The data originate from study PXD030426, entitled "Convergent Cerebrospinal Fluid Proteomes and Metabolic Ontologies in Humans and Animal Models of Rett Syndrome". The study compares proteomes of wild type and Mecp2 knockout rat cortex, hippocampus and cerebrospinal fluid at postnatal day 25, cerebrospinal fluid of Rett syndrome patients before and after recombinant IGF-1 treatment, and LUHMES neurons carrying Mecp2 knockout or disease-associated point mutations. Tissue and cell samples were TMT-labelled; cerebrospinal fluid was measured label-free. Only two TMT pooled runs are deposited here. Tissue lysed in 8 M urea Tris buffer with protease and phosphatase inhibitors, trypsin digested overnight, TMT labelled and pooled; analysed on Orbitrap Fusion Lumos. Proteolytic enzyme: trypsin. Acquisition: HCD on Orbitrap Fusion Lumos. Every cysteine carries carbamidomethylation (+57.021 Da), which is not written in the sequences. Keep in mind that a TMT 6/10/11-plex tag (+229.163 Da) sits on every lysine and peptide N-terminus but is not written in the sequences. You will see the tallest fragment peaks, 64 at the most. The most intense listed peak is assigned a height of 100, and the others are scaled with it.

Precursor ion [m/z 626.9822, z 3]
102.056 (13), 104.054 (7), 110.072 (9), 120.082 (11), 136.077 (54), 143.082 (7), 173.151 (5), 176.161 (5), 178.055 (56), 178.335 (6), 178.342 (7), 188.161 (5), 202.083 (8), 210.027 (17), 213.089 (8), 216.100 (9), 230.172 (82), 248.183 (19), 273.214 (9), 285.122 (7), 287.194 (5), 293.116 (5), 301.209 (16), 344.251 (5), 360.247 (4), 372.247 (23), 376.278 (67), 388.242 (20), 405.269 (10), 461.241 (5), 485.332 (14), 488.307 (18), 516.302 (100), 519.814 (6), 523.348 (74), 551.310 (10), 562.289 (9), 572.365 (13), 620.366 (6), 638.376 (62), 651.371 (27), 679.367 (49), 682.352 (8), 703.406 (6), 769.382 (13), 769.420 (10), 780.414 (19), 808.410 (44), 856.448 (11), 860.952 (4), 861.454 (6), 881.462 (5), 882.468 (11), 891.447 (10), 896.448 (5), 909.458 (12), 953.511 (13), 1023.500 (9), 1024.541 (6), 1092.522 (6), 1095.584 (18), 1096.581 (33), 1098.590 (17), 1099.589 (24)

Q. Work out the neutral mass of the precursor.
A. In daltons, 1877.925, from (m/z − 1.00728) × 3.

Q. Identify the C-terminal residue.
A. Lysine, symbol K.

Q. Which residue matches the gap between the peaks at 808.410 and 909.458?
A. A gap of 101.048 fits threonine (T), residue mass 101.048.

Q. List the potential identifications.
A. GTQYETNSMDFK 0.99

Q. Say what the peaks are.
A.
102.056: E immonium
104.054: M immonium
120.082: F immonium
136.077: Y immonium
202.083: internal-NS
216.100: internal-TN
230.172: intact tag
287.194: b(1)
293.116: internal-YE
360.247: a(2)
376.278: y(1)
388.242: b(2)
488.307: a(3)
516.302: b(3)
523.348: y(2)
620.366: y(3)-H2O
638.376: y(3)
651.371: a(4)
679.367: b(4)
769.420: y(4)
780.414: a(5)
808.410: b(5)
856.448: y(5)
881.462: a(6)
891.447: b(6)-H2O
909.458: b(6)
1023.500: b(7)
1092.522: b(8)-H2O